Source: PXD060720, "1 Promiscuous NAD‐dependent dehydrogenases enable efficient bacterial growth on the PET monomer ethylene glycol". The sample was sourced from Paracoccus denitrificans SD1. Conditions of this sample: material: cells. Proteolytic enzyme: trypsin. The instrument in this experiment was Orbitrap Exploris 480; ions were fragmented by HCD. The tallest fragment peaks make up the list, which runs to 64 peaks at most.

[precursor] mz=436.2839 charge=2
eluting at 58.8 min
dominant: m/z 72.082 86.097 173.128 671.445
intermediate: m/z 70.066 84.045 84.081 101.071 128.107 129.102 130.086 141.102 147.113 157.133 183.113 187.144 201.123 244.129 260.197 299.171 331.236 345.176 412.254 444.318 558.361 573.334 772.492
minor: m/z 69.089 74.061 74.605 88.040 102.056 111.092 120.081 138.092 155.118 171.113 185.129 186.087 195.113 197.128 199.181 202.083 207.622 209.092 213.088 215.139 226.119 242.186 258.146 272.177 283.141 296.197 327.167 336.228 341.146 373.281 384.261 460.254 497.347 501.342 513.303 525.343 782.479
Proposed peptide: VTLGQLIK
Reliability: 99%
Other possibilities: none found
Molecular formula: C40H74N10O11; Calculated monoisotopic mass: 870.5539 Da; Mass error: -0.7 ppm; Explained intensity: 78%; Bond coverage: 7 of 7; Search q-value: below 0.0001; Source protein: NADH-quinone oxidoreductase chain 13 (nqo13, P29925); Protein's organism: Paracoccus denitrificans
Assigned peaks:
147.113	y1
260.197	y2
373.281	y3
501.342	y4
558.361	y5
671.445	y6
336.228	y6^2
772.492	y7
201.123	b2
129.102	y1-H2O
130.086	y1-NH3
242.186	y2-H2O
183.113	b2-H2O
296.197	b3-H2O
173.128	a2
171.113	int LG
186.087	int GQ
187.144	int TL-CO
197.128	int TL-H2O
215.139	int TL
299.171	int LGQ
412.254	int LGQL
72.082	Imm-V
74.061	Imm-T
84.045	Imm-Q-NH3
84.081	Imm-K-NH3
86.097	Imm-L/I
101.071	Imm-Q